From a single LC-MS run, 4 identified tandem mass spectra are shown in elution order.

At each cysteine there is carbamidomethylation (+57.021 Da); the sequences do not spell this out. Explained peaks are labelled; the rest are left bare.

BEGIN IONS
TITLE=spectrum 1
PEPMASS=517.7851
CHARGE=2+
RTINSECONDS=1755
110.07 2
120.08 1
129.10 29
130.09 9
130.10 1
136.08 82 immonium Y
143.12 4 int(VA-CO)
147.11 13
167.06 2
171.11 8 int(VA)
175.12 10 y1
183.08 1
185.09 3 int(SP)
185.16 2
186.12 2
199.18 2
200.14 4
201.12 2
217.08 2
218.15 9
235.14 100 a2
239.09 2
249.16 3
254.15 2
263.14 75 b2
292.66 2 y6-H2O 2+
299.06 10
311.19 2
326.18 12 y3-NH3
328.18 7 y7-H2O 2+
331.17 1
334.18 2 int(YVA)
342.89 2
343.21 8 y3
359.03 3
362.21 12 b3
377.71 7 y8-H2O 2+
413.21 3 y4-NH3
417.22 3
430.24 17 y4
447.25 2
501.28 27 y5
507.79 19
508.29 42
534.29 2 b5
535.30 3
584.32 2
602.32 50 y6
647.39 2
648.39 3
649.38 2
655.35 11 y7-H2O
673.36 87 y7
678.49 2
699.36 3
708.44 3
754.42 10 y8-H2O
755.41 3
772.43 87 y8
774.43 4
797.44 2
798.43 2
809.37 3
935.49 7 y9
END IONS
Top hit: VYVATASPAR 0.99

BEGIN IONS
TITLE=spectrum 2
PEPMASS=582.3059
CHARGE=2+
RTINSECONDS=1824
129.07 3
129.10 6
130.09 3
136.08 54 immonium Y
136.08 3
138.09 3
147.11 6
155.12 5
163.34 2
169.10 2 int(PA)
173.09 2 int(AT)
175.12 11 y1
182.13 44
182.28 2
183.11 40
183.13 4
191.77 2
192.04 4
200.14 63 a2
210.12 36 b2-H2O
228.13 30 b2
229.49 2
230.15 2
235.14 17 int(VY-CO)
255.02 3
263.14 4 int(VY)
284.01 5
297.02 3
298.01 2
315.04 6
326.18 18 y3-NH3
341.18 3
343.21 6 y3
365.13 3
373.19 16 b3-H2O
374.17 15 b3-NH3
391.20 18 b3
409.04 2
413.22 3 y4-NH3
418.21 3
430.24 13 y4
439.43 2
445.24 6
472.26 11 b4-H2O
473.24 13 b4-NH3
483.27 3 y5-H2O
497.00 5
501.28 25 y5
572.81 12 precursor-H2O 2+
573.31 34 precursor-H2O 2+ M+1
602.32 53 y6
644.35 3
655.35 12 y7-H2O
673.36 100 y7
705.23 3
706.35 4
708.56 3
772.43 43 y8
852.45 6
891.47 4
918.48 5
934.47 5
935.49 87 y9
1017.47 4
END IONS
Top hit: QVYVATASPAR via the M+1 peak 0.90

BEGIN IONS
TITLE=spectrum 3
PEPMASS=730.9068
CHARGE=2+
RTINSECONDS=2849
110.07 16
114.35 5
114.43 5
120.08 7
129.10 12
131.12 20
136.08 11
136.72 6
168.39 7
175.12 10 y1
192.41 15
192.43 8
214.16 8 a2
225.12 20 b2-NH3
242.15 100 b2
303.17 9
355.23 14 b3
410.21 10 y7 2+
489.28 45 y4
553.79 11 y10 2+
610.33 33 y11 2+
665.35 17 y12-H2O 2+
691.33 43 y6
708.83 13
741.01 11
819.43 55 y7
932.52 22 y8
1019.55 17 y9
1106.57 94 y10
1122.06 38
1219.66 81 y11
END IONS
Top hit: LQISSIKSDNVTR 0.99

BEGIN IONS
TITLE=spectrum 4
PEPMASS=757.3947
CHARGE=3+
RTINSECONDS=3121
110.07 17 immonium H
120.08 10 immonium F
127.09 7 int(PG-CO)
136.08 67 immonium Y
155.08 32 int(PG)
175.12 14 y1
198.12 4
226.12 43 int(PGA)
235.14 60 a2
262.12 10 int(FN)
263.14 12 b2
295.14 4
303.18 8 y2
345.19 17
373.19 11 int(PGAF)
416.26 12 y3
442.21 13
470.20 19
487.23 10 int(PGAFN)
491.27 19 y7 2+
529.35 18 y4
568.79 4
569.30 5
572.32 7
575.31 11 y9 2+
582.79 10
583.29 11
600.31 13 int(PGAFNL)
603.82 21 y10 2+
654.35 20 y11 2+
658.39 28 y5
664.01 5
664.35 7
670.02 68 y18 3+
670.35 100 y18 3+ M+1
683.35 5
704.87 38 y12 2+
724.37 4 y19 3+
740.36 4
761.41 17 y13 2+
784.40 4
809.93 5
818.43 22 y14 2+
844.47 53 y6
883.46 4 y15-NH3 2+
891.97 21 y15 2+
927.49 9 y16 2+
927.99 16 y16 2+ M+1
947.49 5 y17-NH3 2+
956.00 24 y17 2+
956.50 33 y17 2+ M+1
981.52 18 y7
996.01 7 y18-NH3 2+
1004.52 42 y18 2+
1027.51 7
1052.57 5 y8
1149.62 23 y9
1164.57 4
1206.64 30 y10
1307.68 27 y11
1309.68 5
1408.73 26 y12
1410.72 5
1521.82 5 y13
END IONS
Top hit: VYPGAFNLTTGPAHWELLQR 0.99

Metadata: The biological source of the sample is Homo sapiens. Peptides were fragmented with HCD.